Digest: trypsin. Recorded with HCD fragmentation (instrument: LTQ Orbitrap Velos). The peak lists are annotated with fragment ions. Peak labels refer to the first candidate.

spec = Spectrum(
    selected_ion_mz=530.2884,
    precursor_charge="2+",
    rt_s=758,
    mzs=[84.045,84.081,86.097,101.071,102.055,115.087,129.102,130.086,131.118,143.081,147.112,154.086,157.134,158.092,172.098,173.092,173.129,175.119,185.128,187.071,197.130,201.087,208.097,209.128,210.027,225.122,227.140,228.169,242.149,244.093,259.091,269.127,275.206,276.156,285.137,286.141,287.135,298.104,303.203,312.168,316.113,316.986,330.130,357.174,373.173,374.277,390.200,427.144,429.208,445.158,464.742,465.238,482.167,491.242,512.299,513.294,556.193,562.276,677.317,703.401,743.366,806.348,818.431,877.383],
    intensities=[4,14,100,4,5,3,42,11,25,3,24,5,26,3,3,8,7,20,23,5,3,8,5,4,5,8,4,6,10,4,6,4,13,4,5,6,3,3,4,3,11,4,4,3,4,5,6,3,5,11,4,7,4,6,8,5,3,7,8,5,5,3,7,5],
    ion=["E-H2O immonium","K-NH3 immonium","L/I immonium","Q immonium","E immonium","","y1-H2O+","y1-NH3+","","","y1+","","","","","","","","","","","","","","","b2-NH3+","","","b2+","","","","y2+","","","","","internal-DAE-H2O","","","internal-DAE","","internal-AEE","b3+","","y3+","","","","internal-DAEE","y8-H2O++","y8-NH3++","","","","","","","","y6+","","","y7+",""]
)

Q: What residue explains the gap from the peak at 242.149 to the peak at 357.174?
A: The gap comes to 115.025. The residue that fits is aspartate (D), residue mass 115.027.

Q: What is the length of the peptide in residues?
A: 9 amino acid residues.

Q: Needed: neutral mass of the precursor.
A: Neutral mass: 1058.562 Da; formula: (m/z − 1.00728) × 2.

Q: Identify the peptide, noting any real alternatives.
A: LQDAEEVKK 0.99
Likely interfering peptide: LAAEDATNEK (2+, m/z 531.26): 185.13: b2+, 276.16: y2+, 390.20: y3+, 491.24: y4+, 562.28: y5+, 677.32: y6+, 806.35: y7+, 877.38: y8+